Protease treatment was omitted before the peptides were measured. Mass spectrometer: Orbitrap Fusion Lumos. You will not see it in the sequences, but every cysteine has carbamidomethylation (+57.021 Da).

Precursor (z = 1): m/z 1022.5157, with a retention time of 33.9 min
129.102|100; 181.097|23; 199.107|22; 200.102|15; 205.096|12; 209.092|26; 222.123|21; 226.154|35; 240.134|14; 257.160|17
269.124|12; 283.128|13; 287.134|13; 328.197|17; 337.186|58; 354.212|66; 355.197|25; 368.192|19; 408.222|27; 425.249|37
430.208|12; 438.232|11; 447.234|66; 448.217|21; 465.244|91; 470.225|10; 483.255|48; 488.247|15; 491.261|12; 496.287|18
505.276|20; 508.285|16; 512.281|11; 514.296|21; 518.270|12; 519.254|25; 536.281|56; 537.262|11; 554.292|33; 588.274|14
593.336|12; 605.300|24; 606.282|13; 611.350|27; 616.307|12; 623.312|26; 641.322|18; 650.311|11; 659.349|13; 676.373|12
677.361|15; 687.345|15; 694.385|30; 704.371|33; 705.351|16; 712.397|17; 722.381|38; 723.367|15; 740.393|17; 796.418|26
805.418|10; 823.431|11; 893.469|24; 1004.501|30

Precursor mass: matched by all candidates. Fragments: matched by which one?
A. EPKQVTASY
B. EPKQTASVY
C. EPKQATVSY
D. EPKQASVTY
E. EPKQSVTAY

Best fit: D
b and y ions matched to peaks: 4 for A, 4 for B, 5 for C, 8 for D and 4 for E.

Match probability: 0.99
Fragment ions: a2+ (199.107), internal-QAS-H2O (269.124), y2+ (283.128), internal-QAS (287.134), internal-KQA (328.197), internal-PKQ (354.212), b3+ (355.197), internal-PKQA (425.249), b4-H2O+ (465.244), b4+ (483.255), internal-PKQAS (512.281), b5-H2O+ (536.281), b5-NH3+ (537.262), b5+ (554.292), internal-PKQASV (611.350), b6-H2O+ (623.312), b6+ (641.322), y6-H2O+ (650.311), a7+ (712.397), b7-H2O+ (722.381), b7-NH3+ (723.367), b7+ (740.393), y7+ (796.418), b8-H2O+ (823.431), y8+ (893.469), parent-H2O+ (1004.501)